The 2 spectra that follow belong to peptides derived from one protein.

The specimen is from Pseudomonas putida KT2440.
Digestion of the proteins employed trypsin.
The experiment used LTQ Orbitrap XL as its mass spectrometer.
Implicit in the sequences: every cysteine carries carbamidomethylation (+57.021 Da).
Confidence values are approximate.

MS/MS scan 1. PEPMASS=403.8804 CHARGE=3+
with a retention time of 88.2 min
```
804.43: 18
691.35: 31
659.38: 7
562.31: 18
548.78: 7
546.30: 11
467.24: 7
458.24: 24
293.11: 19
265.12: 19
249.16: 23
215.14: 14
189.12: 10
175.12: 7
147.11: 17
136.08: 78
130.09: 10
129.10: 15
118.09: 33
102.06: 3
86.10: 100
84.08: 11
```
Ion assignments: L/I immonium at 86.10; Y immonium at 136.08; y5 at 691.35; y7-H2O 2+ at 458.24; a2 at 249.16; internal-YE-CO at 265.12; internal-YE at 293.11; y6 at 804.43; y4 at 562.31; K-NH3 immonium at 84.08; y1 at 175.12; y8 2+ at 548.78; y7 2+ at 467.24; E immonium at 102.06
Peptide: LYELEMQKR 99%

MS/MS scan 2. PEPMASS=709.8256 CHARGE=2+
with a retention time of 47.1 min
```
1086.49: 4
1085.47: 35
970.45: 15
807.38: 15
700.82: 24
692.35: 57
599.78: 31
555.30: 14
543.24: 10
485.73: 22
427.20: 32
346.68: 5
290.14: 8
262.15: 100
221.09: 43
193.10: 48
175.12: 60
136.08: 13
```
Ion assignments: y1 at 175.12; y5 at 692.35; a2 at 193.10; b2 at 221.09; y8 at 1085.47; y3 at 427.20; y9 2+ at 599.78; parent-H2O 2+ at 700.82; y7 2+ at 485.73; y6 at 807.38; y7 at 970.45; y4 at 555.30; Y immonium at 136.08; y8 2+ at 543.24; y2 at 290.14; y5 2+ at 346.68
Peptide: GYLDYDHKHDR 99%

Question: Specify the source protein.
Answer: Peptide chain release factor 2 (prfB, A0A140FW22).

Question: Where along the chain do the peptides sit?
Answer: GYLDYDHKHDR (22-32), LYELEMQKR (294-302).

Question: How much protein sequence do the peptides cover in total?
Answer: The peptides include 20 of the 364 residues of the protein (5%).